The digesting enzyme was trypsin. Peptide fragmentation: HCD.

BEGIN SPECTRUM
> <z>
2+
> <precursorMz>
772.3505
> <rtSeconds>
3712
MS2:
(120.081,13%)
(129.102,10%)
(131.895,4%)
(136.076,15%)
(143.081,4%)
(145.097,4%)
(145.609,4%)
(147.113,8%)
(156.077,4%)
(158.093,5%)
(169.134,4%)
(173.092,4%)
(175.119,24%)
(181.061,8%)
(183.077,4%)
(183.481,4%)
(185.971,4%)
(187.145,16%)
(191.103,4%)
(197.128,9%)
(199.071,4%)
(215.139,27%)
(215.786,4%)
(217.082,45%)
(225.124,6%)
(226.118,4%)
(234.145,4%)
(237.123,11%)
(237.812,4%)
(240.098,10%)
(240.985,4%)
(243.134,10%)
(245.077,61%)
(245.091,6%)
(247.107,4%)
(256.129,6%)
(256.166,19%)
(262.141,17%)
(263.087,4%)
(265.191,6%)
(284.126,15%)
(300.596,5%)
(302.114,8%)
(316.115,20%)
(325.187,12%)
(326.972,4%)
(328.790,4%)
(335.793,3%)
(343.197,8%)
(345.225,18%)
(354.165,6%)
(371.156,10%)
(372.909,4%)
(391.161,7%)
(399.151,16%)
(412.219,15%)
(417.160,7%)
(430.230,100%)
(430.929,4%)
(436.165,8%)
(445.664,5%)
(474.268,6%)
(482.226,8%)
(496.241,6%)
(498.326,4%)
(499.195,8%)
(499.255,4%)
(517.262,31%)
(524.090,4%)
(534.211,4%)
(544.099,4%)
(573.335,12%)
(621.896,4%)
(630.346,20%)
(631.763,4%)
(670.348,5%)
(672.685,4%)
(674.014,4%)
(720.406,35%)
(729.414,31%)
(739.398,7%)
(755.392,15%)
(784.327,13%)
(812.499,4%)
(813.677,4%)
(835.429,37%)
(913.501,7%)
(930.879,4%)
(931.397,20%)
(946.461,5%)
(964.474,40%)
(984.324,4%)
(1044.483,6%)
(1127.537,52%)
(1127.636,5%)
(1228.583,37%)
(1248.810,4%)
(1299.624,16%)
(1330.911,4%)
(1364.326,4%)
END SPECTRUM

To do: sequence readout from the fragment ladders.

The uncharged mass of the precursor at m/z 772.3505 (2+) is 1542.686 Da.

y series, reading in from the C-terminus, initial value water plus a proton (19.018):
y1 175.119: +156.101 = R
y3 345.225: +170.106 = a gap that may be A + V, or G + L/I (this step gives no order)
y4 474.268: +129.043 = E
y5 573.335: +99.067 = V
y6 720.406: +147.071 = F
y7 835.429: +115.023 = D
y8 964.474: +129.045 = E
y9 1127.537: +163.063 = Y
y10 1228.583: +101.046 = T
y11 1299.624: +71.041 = A
Step from the last y ion to MH+: 244.07 = a gap that may be D + E, or M(+15.99) + P (this step gives no order)

Start at 1.007 (a proton) and follow the b series from the N-terminus:
b2 245.077: +244.070 = a gap that may be D + E, or M(+15.99) + P (this step gives no order)
b3 316.115: +71.038 = A
b4 417.160: +101.045 = T

Reading, N- to C-terminus: [244.070]ATYEDFVE[170.106]R (unresolved stretches are given as masses).

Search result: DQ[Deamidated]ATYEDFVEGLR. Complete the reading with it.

The gap of 244.070 is DQ[Deamidated], calculated 244.070.
The gap of 170.106 is GL, calculated 170.106.
Total: 1542.684 Da calculated, 1542.686 Da from the precursor.

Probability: 99%
Peak identities: {"y1": 175.119, "y3": 345.225, "y4": 474.268, "y5": 573.335, "y6": 720.406, "y7": 835.429, "y8": 964.474, "y9": 1127.537, "y10": 1228.583, "y11": 1299.624, "b2": 245.077, "b3": 316.115, "b4": 417.160, "y1-NH3": 158.093, "y8-H2O": 946.461, "b4-H2O": 399.151, "a2": 217.082, "immonium F": 120.081, "immonium Y": 136.076}